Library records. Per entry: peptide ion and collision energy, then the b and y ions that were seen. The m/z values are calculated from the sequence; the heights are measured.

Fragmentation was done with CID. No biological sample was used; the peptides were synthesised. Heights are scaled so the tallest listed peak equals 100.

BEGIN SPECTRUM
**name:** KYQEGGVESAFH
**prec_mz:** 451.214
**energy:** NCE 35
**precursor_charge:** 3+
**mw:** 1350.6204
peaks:
* 156.077[10] (y1)
* 187.595[1] (y3^2+)
* 231.111[4] (y4^2+)
* 275.137[1] (b4^2+)
* 292.166[3] (b2)
* 295.632[22] (y5^2+)
* 303.145[21] (y2)
* 332.158[8] (b6^2+)
* 345.166[16] (y6^2+)
* 374.182[19] (y3)
* 381.693[69] (b7^2+)
* 402.188[6] (y8^2+)
* 420.224[17] (b3)
* 461.214[61] (y4)
* 466.709[4] (y9^2+)
* 489.730[20] (b9^2+)
* 525.249[13] (b10^2+)
* 530.738[2] (y10^2+)
* 549.267[40] (b4)
* 590.257[100] (y5)
* 598.783[5] (b11^2+)
* 606.288[6] (b5)
* 612.270[2] (y11^2+)
* 663.310[58] (b6)
* 689.325[2] (y6)
* 746.347[4] (y7)
* 762.378[34] (b7)
* 803.368[1] (y8)
* 891.421[2] (b8)
* 1060.469[1] (y10)
END SPECTRUM

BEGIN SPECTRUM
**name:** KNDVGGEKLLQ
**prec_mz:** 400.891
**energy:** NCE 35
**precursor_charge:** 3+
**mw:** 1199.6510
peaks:
* 147.076[19] (y1)
* 179.590[1] (b3^2+)
* 229.124[5] (b4^2+)
* 243.145[5] (b2)
* 251.173[1] (y4^2+)
* 257.635[4] (b5^2+)
* 260.160[6] (y2)
* 286.145[3] (b6^2+)
* 315.695[2] (y5^2+)
* 344.205[9] (y6^2+)
* 350.667[5] (b7^2+)
* 358.172[9] (b3)
* 372.716[11] (y7^2+)
* 373.245[8] (y3)
* 422.250[2] (y8^2+)
* 457.241[23] (b4)
* 471.256[23] (b9^2+)
* 479.764[5] (y9^2+)
* 501.340[7] (y4)
* 514.262[10] (b5)
* 527.798[100] (b10^2+)
* 536.785[22] (y10^2+)
* 571.283[4] (b6)
* 630.382[30] (y5)
* 687.404[4] (y6)
* 700.326[3] (b7)
* 744.425[2] (y7)
* 828.421[1] (b8)
* 843.493[1] (y8)
* 941.505[1] (b9)
END SPECTRUM

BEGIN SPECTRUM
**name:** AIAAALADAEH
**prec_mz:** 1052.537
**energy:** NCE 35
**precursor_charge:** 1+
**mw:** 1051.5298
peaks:
* 327.203[10] (b4)
* 356.156[17] (y3)
* 398.240[32] (b5)
* 471.183[37] (y4)
* 511.324[41] (b6)
* 542.221[47] (y5)
* 582.361[38] (b7)
* 655.305[86] (y6)
* 697.388[73] (b8)
* 726.342[32] (y7)
* 768.425[80] (b9)
* 797.379[35] (y8)
* 868.416[51] (y9)
* 897.468[100] (b10)
* 981.500[3] (y10)
END SPECTRUM

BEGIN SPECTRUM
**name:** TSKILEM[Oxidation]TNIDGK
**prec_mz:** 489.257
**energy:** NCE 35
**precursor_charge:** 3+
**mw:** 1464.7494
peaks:
* 147.113[8] (y1)
* 159.095[4] (b3^2+)
* 189.087[28] (b2)
* 204.134[61] (y2)
* 272.179[5] (b5^2+)
* 273.648[2] (y5^2+)
* 317.182[12] (b3)
* 319.161[24] (y3)
* 324.172[8] (y6^2+)
* 336.700[13] (b6^2+)
* 397.689[44] (y7^2+)
* 410.218[30] (b7^2+)
* 430.266[21] (b4)
* 432.245[66] (y4)
* 462.211[55] (y8^2+)
* 517.763[33] (b9^2+)
* 543.350[51] (b5)
* 546.288[39] (y5)
* 574.305[20] (b10^2+)
* 575.295[19] (y10^2+)
* 631.818[59] (b11^2+)
* 639.342[100] (y11^2+)
* 647.336[85] (y6)
* 660.329[20] (b12^2+)
* 672.393[39] (b6)
* 682.858[53] (y12^2+)
* 794.371[14] (y7)
* 819.428[10] (b7)
* 920.476[4] (b8)
* 923.414[1] (y8)
* 1034.519[3] (b9)
* 1036.498[1] (y9)
* 1147.603[1] (b10)
* 1149.582[1] (y10)
END SPECTRUM

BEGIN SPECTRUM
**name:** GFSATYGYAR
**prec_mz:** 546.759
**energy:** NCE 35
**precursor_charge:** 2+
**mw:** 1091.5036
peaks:
* 175.119[4] (y1)
* 205.097[18] (b2)
* 246.156[17] (y2)
* 292.129[15] (b3)
* 363.166[13] (b4)
* 365.680[1] (y6^2+)
* 401.198[3] (y7^2+)
* 409.219[24] (y3)
* 444.714[27] (y8^2+)
* 464.214[36] (b5)
* 466.241[100] (y4)
* 518.248[2] (y9^2+)
* 627.277[43] (b6)
* 629.304[87] (y5)
* 684.299[14] (b7)
* 730.352[89] (y6)
* 801.389[34] (y7)
* 847.362[15] (b8)
* 888.421[76] (y8)
* 918.399[9] (b9)
END SPECTRUM

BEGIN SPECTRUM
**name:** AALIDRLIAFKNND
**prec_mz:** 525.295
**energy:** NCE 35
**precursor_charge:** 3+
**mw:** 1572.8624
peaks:
* 248.088[4] (y2)
* 256.166[11] (b3)
* 319.151[6] (y5^2+)
* 354.669[18] (y6^2+)
* 362.131[4] (y3)
* 369.250[14] (b4)
* 377.235[16] (b7^2+)
* 411.211[25] (y7^2+)
* 433.777[42] (b8^2+)
* 469.295[45] (b9^2+)
* 484.277[7] (b5)
* 490.226[34] (y4)
* 542.829[13] (b10^2+)
* 545.804[8] (y9^2+)
* 603.317[61] (y10^2+)
* 606.877[6] (b11^2+)
* 637.294[32] (y5)
* 640.378[9] (b6)
* 659.859[88] (y11^2+)
* 708.331[88] (y6)
* 716.401[100] (y12^2+)
* 720.920[35] (b13^2+)
* 753.462[32] (b7)
* 821.415[7] (y7)
* 866.546[14] (b8)
* 934.499[1] (y8)
* 937.583[5] (b9)
* 1084.651[1] (b10)
END SPECTRUM

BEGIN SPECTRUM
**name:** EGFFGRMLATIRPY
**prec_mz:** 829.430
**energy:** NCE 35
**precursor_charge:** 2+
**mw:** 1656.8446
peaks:
* 279.134[7] (y2)
* 334.140[1] (b3)
* 413.189[1] (b7^2+)
* 417.248[1] (y7^2+)
* 435.235[5] (y3)
* 469.731[1] (b8^2+)
* 481.208[1] (b4)
* 505.250[1] (b9^2+)
* 538.230[1] (b5)
* 548.319[4] (y4)
* 555.774[2] (b10^2+)
* 560.818[1] (y9^2+)
* 589.329[3] (y10^2+)
* 612.316[1] (b11^2+)
* 649.367[10] (y5)
* 662.863[2] (y11^2+)
* 690.366[47] (b12^2+)
* 694.331[9] (b6)
* 720.404[12] (y6)
* 736.398[3] (y12^2+)
* 738.893[10] (b13^2+)
* 764.908[100] (y13^2+)
* 825.371[1] (b7)
* 833.488[4] (y7)
* 938.455[4] (b8)
* 964.528[20] (y8)
* 1009.492[7] (b9)
* 1110.540[7] (b10)
* 1120.630[1] (y9)
* 1177.651[2] (y10)
* 1223.624[10] (b11)
* 1324.719[1] (y11)
* 1379.725[1] (b12)
* 1471.788[1] (y12)
* 1528.809[1] (y13)
END SPECTRUM

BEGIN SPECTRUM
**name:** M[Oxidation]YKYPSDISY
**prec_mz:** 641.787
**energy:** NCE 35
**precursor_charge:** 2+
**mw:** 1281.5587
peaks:
* 182.081[2] (y1)
* 269.113[33] (y2)
* 311.106[4] (b2)
* 350.162[1] (b5^2+)
* 382.197[3] (y3)
* 393.678[1] (b6^2+)
* 439.201[4] (b3)
* 451.192[4] (b7^2+)
* 497.224[2] (y4)
* 507.734[26] (b8^2+)
* 551.250[100] (b9^2+)
* 568.269[1] (y9^2+)
* 584.256[1] (y5)
* 602.264[16] (b4)
* 681.309[14] (y6)
* 699.317[1] (b5)
* 786.349[2] (b6)
* 844.372[8] (y7)
* 901.376[11] (b7)
* 972.467[5] (y8)
* 1014.460[52] (b8)
* 1101.492[7] (b9)
* 1135.531[1] (y9)
END SPECTRUM

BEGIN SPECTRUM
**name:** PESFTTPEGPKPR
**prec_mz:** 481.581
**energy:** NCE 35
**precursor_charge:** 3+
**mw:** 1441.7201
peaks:
* 175.119[1] (y1)
* 227.103[19] (b2)
* 249.163[1] (y4^2+)
* 272.172[2] (y2)
* 277.674[23] (y5^2+)
* 314.135[5] (b3)
* 342.195[1] (y6^2+)
* 390.722[20] (y7^2+)
* 400.267[4] (y3)
* 441.246[10] (y8^2+)
* 461.203[7] (b4)
* 491.769[10] (y9^2+)
* 497.319[3] (y4)
* 554.341[6] (y5)
* 562.251[1] (b5)
* 565.304[18] (y10^2+)
* 586.285[1] (b11^2+)
* 608.820[100] (y11^2+)
* 663.298[2] (b6)
* 673.341[44] (y12^2+)
* 683.383[1] (y6)
* 760.351[1] (b7)
* 780.436[9] (y7)
* 881.484[1] (y8)
* 889.394[3] (b8)
* 946.415[1] (b9)
* 982.532[1] (y9)
* 1043.468[1] (b10)
END SPECTRUM

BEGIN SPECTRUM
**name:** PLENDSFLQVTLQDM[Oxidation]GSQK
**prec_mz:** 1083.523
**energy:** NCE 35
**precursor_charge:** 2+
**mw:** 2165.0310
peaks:
* 340.187[3] (b3)
* 362.203[1] (y3)
* 419.225[4] (y4)
* 454.230[6] (b4)
* 512.242[1] (y9^2+)
* 566.260[16] (y5)
* 569.257[27] (b5)
* 625.806[1] (y11^2+)
* 656.289[4] (b6)
* 681.287[21] (y6)
* 682.348[5] (y12^2+)
* 755.882[1] (y13^2+)
* 799.398[2] (y14^2+)
* 803.357[7] (b7)
* 809.346[24] (y7)
* 913.933[2] (y16^2+)
* 916.441[13] (b8)
* 922.430[30] (y8)
* 978.454[3] (y17^2+)
* 1023.478[100] (y9)
* 1034.996[2] (y18^2+)
* 1044.500[24] (b9)
* 1122.546[44] (y10)
* 1143.568[37] (b10)
* 1244.616[10] (b11)
* 1250.604[37] (y11)
* 1357.700[8] (b12)
* 1363.689[33] (y12)
* 1485.758[12] (b13)
* 1510.757[9] (y13)
* 1597.789[24] (y14)
* 1600.785[14] (b14)
* 1712.816[4] (y15)
* 1747.821[2] (b15)
* 1804.842[1] (b16)
* 1826.859[5] (y16)
* 1891.874[2] (b17)
* 1955.901[1] (y17)
END SPECTRUM

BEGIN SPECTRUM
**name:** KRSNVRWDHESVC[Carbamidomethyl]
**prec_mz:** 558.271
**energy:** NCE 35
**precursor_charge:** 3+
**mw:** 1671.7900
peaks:
* 179.048[24] (y1)
* 186.621[1] (b3^2+)
* 278.117[8] (y2)
* 285.203[1] (b2)
* 293.177[1] (b5^2+)
* 316.129[1] (y5^2+)
* 365.149[2] (y3)
* 371.228[3] (b6^2+)
* 373.642[1] (y6^2+)
* 464.267[1] (b7^2+)
* 486.278[1] (b4)
* 521.781[17] (b8^2+)
* 544.733[1] (y8^2+)
* 590.310[15] (b9^2+)
* 594.267[1] (y9^2+)
* 631.250[5] (y5)
* 651.288[1] (y10^2+)
* 654.831[19] (b10^2+)
* 694.804[1] (y11^2+)
* 698.347[16] (b11^2+)
* 741.448[1] (b6)
* 746.277[1] (y6)
* 747.882[100] (b12^2+)
* 772.855[2] (y12^2+)
* 927.527[1] (b7)
* 932.357[1] (y7)
* 1042.554[4] (b8)
* 1088.458[1] (y8)
* 1187.526[1] (y9)
* 1308.656[1] (b10)
* 1388.601[1] (y11)
END SPECTRUM